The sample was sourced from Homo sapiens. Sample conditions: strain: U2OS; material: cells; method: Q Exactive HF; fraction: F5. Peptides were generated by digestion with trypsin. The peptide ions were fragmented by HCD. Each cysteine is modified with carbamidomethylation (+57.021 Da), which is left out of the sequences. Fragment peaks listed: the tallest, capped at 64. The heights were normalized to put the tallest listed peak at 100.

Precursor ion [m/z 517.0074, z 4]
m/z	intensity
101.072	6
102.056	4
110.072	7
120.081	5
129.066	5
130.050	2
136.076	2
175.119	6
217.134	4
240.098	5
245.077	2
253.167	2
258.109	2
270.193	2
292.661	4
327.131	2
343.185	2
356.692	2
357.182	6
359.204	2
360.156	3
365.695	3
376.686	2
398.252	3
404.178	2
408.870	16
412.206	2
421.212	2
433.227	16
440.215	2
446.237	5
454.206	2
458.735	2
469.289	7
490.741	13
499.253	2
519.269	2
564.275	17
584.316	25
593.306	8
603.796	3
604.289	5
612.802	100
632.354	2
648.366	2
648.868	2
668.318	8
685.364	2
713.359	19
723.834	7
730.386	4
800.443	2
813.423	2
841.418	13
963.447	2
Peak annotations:
175.119 → y1 +R
376.686 → y6^2
433.227 → y7^2 +L
490.741 → y8^2 +D
564.275 → y9^2 +F
612.802 → y10^2 +P
408.870 → y10^3
270.193 → b2 +LR
398.252 → b3 +Q
469.289 → b4 +A
584.316 → b5 +D
292.661 → b5^2
713.359 → b6 +E
357.182 → b6^2
841.418 → b7 +Q
421.212 → b7^2
963.447 → y8-NH3
603.796 → y10-H2O^2
604.289 → y10-NH3^2
668.318 → y11-NH3^2
253.167 → b2-NH3
412.206 → b7-H2O^2
685.364 → a6
813.423 → a7
240.098 → internal EQ-H2O
245.077 → internal DE
258.109 → internal EQ
360.156 → internal PFD
101.072 → imm(Q)
102.056 → imm(E)
120.081 → imm(F)
Possible peptides:
- LRQADEQPFDLCFGGRR [99%]
Mods: only the fixed ones | Elemental formula: C88H137N29O27S | Theoretical neutral mass: 2063.9959 Da | Share of listed intensity explained: 80% | Bond coverage: 11 of 16 | Protein's organism: Homo sapiens